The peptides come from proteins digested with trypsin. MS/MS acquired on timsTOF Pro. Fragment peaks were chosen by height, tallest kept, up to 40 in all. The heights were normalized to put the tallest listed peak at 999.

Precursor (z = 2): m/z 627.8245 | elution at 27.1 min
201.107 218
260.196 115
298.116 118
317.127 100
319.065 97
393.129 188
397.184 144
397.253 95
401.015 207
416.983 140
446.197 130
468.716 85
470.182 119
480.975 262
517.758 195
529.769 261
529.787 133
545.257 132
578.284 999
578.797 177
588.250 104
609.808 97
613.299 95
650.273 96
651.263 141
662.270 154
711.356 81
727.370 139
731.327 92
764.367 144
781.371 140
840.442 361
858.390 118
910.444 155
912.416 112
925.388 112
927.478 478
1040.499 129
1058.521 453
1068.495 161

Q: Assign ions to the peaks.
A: 260.20 y2 | 397.18 b4-H2O | 397.25 y3 | 529.77 y9 2+ | 578.28 y10 2+ | 711.36 b7-H2O | 727.37 y6 | 840.44 y7 | 858.39 b8 | 910.44 y8-NH3 | 927.48 y8 | 1040.50 y9-H2O | 1058.52 y9

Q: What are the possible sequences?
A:
1. VPMSLNSEHLK (99%)

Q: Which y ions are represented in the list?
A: y2, y3, y6, y7, y8, y9 and y10.

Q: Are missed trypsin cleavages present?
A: Count: 0.

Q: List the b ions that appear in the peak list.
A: b8.